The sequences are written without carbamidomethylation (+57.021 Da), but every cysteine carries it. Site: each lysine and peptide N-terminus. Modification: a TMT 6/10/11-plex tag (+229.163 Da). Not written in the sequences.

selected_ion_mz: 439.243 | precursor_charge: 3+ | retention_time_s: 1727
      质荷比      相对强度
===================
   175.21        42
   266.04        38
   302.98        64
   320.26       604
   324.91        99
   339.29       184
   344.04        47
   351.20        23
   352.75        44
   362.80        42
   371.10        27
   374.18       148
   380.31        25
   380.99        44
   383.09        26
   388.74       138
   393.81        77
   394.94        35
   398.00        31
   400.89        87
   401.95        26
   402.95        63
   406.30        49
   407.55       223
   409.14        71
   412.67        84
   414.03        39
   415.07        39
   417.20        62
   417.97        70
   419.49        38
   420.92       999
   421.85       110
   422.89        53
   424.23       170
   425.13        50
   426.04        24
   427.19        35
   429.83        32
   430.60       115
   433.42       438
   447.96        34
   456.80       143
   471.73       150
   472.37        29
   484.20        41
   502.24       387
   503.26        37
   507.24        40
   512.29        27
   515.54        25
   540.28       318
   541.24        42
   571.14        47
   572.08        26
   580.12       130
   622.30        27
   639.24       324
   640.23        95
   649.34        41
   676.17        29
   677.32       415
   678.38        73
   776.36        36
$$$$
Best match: GGPVHHQAQR
Conf.: 99%
Lower-ranked matches: n/a
Modified residues: only the fixed ones | Elemental formula: C53[13C]4H91N20[15N]O15 | Calculated monoisotopic mass: 1314.7108 Da | Matched intensity: 56% | Backbone bonds with an ion: 5 of 9 | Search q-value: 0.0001 | Protein's organism: Rattus norvegicus | Measured neutral mass: 1314.707 Da | Order not fixed by the main ion series: G1-G2, P3-V4, A8-R10
Peaks accounted for: y5^2 at 320.26; parent-18^3 at 433.42; b5 at 677.32; y4 at 502.24; y5 at 639.24; b4 at 540.28; b6^2 at 407.55; b5^2 at 339.29; b3-17 at 424.23; b7^2 at 471.73; y3 at 374.18; y6^2 at 388.74; y8^3 at 324.91; y5 M+1 at 640.23; b5 M+1 at 678.38; b3-17 M+1 at 425.13; b4 M+1 at 541.24; y4-18 at 484.20; y4 M+1 at 503.26; y6 at 776.36

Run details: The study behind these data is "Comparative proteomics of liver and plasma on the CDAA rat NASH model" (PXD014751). The sample derives from Rattus norvegicus. Conditions of this sample: strain: Han Wistar (RjHan:WI); time: 12 weeks on diet; diet: CDAA and CSAA animals mixed in one TMT plex. Enzyme used for proteolysis: trypsin. Peptides were fragmented with CID and the spectra were recorded on Orbitrap Fusion Lumos. Fragment masses are of low resolution, good to about 0.5 m/z.